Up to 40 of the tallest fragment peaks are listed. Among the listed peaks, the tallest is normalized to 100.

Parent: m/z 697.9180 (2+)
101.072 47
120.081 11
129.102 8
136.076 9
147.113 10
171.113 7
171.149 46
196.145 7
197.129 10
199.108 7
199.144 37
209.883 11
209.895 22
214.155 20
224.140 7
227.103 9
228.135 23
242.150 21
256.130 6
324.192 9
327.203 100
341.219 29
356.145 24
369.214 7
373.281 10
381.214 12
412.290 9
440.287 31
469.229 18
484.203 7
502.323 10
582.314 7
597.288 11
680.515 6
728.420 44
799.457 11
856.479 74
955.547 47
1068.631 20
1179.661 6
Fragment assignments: 147.113 y1 +K, 373.281 y3 +LL, 502.323 y4 +E, 728.420 y6 +PE, 799.457 y7 +A, 856.479 y8 +G, 955.547 y9 +V, 1068.631 y10 +L, 199.144 b2 +VV, 327.203 b3 +Q, 440.287 b4 +L, 129.102 y1-H2O, 1179.661 y11-NH3, 171.149 a2, 412.290 a4, 199.108 internal-PE-CO, 214.155 internal-QL-CO, 227.103 internal-PE, 228.135 internal-VQ, 242.150 internal-QL, 341.219 internal-VQL, 356.145 internal-PEE, 469.229 internal-PEEL, 582.314 internal-PEELL, 101.072 imm. Q
Leading candidate: VVQLVGAPEELLK
Est. probability: 99%
Other candidates: none found
Chemical formula: C64H111N15O19 | Monoisotopic mass: 1393.8181 Da | Mass error: +2.4 ppm | Share of listed intensity explained: 83% | Bond coverage: 9 of 12 | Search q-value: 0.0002 | Residues whose order the peaks leave open: P8-E9

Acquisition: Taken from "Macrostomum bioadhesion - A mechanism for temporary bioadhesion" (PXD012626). The sample derives from Macrostomum lignano. Conditions of this sample: strain: DV1; material: tail tissue; extract: deglycosylated. The digesting enzyme was trypsin. MS2 spectra: HCD, acquired on Q Exactive.